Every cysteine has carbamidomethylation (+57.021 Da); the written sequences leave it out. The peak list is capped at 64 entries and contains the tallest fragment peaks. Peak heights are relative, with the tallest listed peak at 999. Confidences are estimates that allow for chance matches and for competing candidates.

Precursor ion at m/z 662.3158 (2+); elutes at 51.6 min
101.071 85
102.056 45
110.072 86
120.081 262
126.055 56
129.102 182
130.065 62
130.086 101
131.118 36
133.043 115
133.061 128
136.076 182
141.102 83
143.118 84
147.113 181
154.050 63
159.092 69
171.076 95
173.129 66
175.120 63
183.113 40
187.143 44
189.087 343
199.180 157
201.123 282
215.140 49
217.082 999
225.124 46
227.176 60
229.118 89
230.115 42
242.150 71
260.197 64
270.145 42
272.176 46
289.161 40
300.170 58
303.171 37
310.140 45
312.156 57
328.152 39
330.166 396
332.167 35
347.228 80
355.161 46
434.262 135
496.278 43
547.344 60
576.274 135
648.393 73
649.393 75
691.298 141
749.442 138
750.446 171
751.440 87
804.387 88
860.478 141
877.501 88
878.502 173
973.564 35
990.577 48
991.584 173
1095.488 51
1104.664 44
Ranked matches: {"DLSGFIDGTENR": 0.90}
Modified residues: none; Matched intensity: 17%; Bond coverage: 6 of 11; Source protein: Dyp-type peroxidase C-terminal domain-containing protein (RRG08_012512, A0AAE1E1Y4); Neutral mass: 1322.617 Da; Order taken from the database: D1-L2, S3-F5, G8-E10
Fragment annotation: imm. E (102.056) | imm. F (120.081) | y1 (175.120) | a2 (201.123) | b2 (229.118) | y2 (289.161) | b4-H2O (355.161) | y5 (576.274) | y6 (691.298) | y7 (804.387) | y10 (1095.488)

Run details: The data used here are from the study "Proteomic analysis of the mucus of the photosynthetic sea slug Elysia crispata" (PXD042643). Sample species: Elysia crispata. Experimental condition: material: mucus; time: adult. The proteins had been digested by trypsin. Measured on Q Exactive (HCD).